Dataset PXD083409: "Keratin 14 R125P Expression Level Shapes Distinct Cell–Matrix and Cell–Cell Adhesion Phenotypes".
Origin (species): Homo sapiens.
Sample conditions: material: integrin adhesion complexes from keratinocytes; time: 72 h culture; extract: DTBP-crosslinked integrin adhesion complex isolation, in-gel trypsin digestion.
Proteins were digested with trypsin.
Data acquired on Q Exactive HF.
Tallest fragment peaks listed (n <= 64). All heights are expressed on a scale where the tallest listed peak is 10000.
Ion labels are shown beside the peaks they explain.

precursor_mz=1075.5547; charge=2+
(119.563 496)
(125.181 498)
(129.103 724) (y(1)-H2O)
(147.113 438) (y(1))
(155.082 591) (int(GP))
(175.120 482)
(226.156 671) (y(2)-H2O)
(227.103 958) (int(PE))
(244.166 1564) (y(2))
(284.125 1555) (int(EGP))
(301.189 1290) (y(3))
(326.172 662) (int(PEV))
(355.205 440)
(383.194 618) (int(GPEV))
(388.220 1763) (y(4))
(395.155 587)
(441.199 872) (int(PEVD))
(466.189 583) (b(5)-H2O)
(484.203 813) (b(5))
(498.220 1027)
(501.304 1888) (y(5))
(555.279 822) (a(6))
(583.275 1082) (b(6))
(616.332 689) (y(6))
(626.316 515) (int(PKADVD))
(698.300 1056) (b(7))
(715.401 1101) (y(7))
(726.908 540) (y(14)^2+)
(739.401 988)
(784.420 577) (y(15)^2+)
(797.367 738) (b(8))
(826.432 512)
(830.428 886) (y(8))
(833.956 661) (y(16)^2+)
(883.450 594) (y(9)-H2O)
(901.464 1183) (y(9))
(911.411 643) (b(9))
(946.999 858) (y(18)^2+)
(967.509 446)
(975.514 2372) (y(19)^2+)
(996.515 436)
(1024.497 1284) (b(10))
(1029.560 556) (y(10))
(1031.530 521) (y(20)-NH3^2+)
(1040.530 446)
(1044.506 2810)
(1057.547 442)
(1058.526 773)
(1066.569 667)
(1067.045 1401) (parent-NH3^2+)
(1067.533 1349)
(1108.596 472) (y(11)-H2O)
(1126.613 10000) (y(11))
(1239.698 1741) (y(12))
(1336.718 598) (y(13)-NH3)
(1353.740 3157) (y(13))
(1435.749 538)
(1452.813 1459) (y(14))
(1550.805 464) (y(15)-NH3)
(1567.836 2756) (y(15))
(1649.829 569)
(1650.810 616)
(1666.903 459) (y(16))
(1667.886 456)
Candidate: AEGPEVDVNLPKADVDISGPK - very high
Modifications: none; Formula: C93H152N24O34; Cleavages seen: 18 of 20; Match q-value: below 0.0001; Taxon: Homo sapiens; Measured neutral mass: 2149.095 Da